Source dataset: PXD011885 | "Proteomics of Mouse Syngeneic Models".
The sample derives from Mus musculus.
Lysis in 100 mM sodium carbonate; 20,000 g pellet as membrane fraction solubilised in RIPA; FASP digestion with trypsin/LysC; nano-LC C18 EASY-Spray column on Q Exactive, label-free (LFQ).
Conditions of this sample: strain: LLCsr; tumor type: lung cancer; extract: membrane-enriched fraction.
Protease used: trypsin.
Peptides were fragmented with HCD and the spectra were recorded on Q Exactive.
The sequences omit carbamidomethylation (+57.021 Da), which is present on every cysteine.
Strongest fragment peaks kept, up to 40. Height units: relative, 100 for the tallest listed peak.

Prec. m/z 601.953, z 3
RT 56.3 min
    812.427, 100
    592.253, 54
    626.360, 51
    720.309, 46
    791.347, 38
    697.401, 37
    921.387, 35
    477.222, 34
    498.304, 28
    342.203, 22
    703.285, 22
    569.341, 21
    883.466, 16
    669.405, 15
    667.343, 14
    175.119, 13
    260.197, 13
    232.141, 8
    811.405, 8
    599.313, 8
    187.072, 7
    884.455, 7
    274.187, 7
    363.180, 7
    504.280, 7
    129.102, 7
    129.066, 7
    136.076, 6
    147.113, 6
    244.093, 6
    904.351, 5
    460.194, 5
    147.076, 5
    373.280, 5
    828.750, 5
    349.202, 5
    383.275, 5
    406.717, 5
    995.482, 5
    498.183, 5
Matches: {"RLLDAGADANAQDNM[+15.9949]GR": 0.99}
Molecular formula: C70H118N26O28S | Calculated mass: 1802.8330 Da | Explained intensity: 55% | Backbone bonds with an ion: 9 of 16 | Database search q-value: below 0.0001 | From protein: Neurogenic locus notch homolog protein 2 (Notch2, O35516) | Residues: 1896-1912 | Organism: Mus musculus | Observed mass: 1802.837 Da | Stretches of unproven order: R1-L3, N10-M15
Ion assignments: 175.119 y(1) | 232.141 y(2) | 921.387 y(8) | 383.275 b(3) | 498.304 b(4) | 569.341 b(5) | 626.360 b(6) | 697.401 b(7) | 349.202 b(7)^2+ | 812.427 b(8) | 406.717 b(8)^2+ | 883.466 b(9) | 904.351 y(8)-17 | 669.405 a(7) | 129.066 int AG | 187.072 int DA | 244.093 int QD | 342.203 int LLD